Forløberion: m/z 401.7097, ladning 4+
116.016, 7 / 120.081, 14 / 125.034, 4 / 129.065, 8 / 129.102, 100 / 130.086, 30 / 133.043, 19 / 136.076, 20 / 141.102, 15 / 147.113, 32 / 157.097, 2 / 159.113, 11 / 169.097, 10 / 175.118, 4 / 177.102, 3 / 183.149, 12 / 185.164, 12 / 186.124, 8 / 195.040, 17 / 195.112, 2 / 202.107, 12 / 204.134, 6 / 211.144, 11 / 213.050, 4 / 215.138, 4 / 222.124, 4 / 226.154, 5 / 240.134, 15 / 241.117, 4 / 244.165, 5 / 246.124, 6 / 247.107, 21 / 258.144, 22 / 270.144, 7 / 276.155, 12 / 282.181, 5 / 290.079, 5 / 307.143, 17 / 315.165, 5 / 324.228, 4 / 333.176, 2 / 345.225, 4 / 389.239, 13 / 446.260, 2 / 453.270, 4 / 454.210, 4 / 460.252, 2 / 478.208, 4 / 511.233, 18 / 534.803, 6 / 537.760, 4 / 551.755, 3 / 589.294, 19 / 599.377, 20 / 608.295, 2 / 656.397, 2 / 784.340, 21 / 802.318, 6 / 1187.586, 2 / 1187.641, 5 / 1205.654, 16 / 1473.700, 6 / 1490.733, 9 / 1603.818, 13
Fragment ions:
ion	m/z
y1 +K	147.113
y2 +E	276.155
y3 +L	389.239
y5 +PL	599.377
b8^2+	551.755
b9^2+ +L	608.295
y1-18	129.102
y1-17	130.086
y2-18	258.144
b2-17	282.181
b2-18^2+	141.102
p	1603.818
internal-PLL	324.228
internal-PLLE	453.270
imm C(cam)	133.043
Putative IDs:
1. [+57.0215]-LKEC[+57.0215]C[+57.0215]EKPLLEK	55%
2. LK[+57.0215]EC[+57.0215]C[+57.0215]EKPLLEK	5%
3. LKEC[+57.0215]C[+57.0215]EK[+57.0215]PLLEK	5%

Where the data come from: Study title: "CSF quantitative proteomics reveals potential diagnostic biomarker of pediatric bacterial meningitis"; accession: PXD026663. Origin (species): Homo sapiens. Recorded for this sample: material: cerebrospinal fluid. The enzyme used for digestion was trypsin. Acquisition instrument: Q Exactive. The peak lists were processed by MaxQuant, which moves fragments of known charge to their 1+ m/z.